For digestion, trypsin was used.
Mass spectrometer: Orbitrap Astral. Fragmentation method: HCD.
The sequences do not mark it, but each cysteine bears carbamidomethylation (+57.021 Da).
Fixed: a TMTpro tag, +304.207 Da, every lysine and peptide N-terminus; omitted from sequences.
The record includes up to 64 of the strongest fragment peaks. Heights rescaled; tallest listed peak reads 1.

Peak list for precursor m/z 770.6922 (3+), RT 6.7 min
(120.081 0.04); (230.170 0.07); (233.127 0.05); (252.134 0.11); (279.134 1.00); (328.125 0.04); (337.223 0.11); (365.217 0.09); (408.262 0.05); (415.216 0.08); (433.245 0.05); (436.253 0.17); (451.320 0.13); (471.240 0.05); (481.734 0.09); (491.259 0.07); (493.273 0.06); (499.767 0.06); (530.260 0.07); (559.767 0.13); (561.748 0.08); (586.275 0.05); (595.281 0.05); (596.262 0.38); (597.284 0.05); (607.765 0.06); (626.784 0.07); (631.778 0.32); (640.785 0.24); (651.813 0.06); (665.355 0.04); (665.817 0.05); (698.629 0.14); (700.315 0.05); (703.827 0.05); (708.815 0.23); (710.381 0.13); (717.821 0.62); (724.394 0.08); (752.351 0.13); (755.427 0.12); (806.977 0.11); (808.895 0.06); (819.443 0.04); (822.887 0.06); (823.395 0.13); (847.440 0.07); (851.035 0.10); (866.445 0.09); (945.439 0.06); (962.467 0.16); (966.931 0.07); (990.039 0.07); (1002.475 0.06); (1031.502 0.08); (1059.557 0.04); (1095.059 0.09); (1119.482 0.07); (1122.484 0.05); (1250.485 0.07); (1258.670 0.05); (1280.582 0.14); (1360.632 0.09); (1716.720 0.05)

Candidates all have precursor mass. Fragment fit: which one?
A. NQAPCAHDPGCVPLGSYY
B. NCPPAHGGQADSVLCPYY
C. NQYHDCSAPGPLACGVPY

C, which is NQYHDCSAPGPLACGVPY. Tally of matched b and y ions: 0 for A, 0 for B and 12 for C.

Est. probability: 99%
Annotated peaks:
- 279.134: y2
- 710.381: b3
- 847.440: b4
- 962.467: b5
- 481.734: b5++
- 1122.484: b6
- 561.748: b6++
- 1280.582: b8
- 640.785: b8++
- 717.821: b10++
- 822.887: b12++
- 966.931: b15++
- 415.216: b4-H2O++
- 945.439: b5-NH3
- 596.262: b7-H2O++
- 631.778: b8-H2O++
- 708.815: b10-H2O++
- 819.443: a4
- 252.134: internal-PGP
- 365.217: internal-PGPL
- 436.253: internal-PGPLA